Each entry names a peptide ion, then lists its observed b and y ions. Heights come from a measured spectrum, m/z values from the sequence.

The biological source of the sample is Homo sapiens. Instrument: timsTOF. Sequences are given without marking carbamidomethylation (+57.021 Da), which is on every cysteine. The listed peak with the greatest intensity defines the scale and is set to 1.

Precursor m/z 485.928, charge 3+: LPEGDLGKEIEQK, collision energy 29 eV
275.171 <0.460> y_2,
340.187 <0.502> b_3,
404.214 <0.481> y_3,
472.774 <0.428> y_8²⁺,
512.235 <0.433> b_5,
517.298 <0.267> y_4,
558.798 <1.000> y_10²⁺,
623.320 <0.519> y_11²⁺,
646.341 <0.562> y_5,
655.335 <0.369> b_12²⁺,
671.846 <0.872> y_12²⁺,
774.436 <0.193> y_6,
810.436 <0.144> b_8,
831.457 <0.203> y_7,
939.478 <0.294> b_9,
944.541 <0.102> y_8,
1059.568 <0.455> y_9,
1116.589 <0.353> y_10,
1245.632 <0.262> y_11

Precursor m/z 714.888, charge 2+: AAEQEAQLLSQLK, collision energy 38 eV
388.255 <1.000> y_3,
400.183 <0.700> b_4,
475.287 <0.413> y_4,
529.225 <0.520> b_5,
588.372 <0.693> y_5,
600.262 <0.360> b_6,
701.456 <0.440> y_6,
829.514 <0.600> y_7,
841.405 <0.393> b_8,
900.551 <0.167> y_8,
954.489 <0.273> b_9,
1029.594 <0.140> y_9,
1157.652 <0.400> y_10,
1169.580 <0.253> b_11,
1286.695 <0.387> y_11

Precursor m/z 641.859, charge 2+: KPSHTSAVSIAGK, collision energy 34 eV
388.255 <0.590> y_4,
450.246 <0.264> b_4,
475.287 <1.000> y_5,
551.294 <0.375> b_5,
574.356 <0.382> y_6,
638.326 <0.062> b_6,
709.363 <0.403> b_7,
732.425 <0.660> y_8,
808.431 <0.299> b_8,
833.473 <0.625> y_9,
895.463 <0.757> b_9,
970.532 <0.340> y_10,
1008.547 <0.347> b_10,
1057.564 <0.326> y_11,
1079.584 <0.382> b_11,
1136.606 <0.319> b_12,
1154.616 <0.396> y_12